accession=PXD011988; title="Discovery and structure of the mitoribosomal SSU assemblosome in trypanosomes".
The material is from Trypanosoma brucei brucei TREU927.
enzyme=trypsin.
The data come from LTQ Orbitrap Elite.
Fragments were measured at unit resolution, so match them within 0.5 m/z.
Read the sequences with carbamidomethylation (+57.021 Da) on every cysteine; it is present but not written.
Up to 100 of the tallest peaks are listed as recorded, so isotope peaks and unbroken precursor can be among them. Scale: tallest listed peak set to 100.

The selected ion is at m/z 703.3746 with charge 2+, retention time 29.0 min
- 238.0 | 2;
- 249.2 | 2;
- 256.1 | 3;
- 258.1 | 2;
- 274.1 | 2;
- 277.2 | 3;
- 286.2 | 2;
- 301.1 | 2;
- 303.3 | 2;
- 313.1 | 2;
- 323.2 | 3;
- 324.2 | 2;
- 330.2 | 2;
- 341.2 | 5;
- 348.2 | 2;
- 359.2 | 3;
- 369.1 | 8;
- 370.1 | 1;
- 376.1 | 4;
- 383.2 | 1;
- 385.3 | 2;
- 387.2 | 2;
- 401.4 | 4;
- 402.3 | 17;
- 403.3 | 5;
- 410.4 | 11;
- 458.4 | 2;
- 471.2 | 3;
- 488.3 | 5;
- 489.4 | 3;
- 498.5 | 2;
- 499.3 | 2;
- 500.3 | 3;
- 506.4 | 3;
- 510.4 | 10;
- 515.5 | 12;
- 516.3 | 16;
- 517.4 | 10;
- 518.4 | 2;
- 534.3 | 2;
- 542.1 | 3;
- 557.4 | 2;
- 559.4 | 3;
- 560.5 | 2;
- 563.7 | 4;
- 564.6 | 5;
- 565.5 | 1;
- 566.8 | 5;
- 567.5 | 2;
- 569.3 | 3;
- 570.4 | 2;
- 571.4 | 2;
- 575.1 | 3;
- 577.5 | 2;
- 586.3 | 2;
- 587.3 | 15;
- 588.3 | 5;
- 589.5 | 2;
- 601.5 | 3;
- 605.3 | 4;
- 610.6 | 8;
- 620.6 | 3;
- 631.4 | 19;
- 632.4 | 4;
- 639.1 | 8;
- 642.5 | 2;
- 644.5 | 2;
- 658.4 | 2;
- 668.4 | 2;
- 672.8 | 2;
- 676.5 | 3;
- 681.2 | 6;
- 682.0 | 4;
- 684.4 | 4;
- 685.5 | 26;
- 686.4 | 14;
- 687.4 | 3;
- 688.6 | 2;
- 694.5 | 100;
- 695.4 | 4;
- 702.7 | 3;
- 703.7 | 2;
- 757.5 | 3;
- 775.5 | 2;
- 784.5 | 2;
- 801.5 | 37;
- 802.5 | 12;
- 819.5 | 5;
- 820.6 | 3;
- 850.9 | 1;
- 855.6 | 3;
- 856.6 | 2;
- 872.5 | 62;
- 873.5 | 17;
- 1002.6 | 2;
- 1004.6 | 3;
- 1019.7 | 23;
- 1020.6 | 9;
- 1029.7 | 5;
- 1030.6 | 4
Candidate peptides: {"EGSLFAVANDVKR": 0.99}
Precursor mass error: -1.1 ppm; Explained intensity: 62%; Bond coverage: 9 of 12; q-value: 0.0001; Protein match: 30S ribosomal protein S8, putative (Tb10.389.0130, Q388R7); Protein positions: 35-47; Protein's organism: Trypanosoma brucei; Measured neutral mass: 1404.735 Da; Stretches of unproven order: E1-G2, V7-A8, K12-R13
Marked peaks:
256.1 b3-H2O
274.1 b3
286.2 y2-NH3
303.3 y2
359.2 a4
402.3 y3
403.3 y3 isotope
500.3 y4-NH3
510.4 y9++
516.3 b5-H2O
517.4 y4
518.4 y4 isotope
534.3 b5
587.3 b6-H2O
588.3 b6-H2O isotope
605.3 b6
610.6 y11++
631.4 y5
632.4 y5 isotope
684.4 y6-H2O
694.5 parent-H2O++
757.5 b8-H2O
775.5 b8
801.5 y7
802.5 y7 isotope
872.5 y8
873.5 y8 isotope
1002.6 y9-NH3
1004.6 b10
1019.7 y9
1020.6 y9 isotope